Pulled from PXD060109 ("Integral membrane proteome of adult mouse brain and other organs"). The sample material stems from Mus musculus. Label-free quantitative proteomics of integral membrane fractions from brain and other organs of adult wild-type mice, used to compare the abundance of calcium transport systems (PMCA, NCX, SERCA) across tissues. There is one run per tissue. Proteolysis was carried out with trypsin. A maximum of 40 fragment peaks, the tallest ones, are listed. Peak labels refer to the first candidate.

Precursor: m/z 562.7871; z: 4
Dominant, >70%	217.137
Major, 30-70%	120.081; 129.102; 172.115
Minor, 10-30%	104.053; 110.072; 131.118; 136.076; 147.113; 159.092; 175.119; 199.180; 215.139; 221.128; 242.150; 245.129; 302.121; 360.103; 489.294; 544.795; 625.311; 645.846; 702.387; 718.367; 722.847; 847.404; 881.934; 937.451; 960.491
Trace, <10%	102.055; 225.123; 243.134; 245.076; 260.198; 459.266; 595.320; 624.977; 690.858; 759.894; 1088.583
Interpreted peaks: {"a2": 217.137, "y1": 175.119, "y14²⁺": 881.934, "y7": 960.491, "b2": 245.129, "y6": 847.404, "y10²⁺": 645.846, "imm. M": 104.053, "y15-NH3²⁺": 937.451, "int(IT)": 215.139, "y11²⁺": 702.387, "int(LQ)": 242.150, "int(DED)": 360.103, "y8²⁺": 544.795, "imm. W": 159.092, "y5": 718.367, "y3": 489.294, "int(IE)": 243.134, "y9²⁺": 595.320, "y12²⁺": 759.894, "int(IE-H2O)": 225.123, "imm. E": 102.055, "int(DE)": 245.076, "y8": 1088.583}
Candidate sequences: {"MILQDEDITTKIENDWKR": 0.99}
Formula: C97H158N26O33S
Calculated monoisotopic mass: 2247.1205 Da
Precursor mass error: -0.6 ppm
Cleavages seen: 12 of 17
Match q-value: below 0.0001
Source protein: Plexin-A4 (Plxna4, Q80UG2)
Organism: Mus musculus
Precursor neutral mass: 2247.119 Da
Order not shown by the fragments: M1-I2, L3-Q4, D5-E6, N14-D15, W16-K17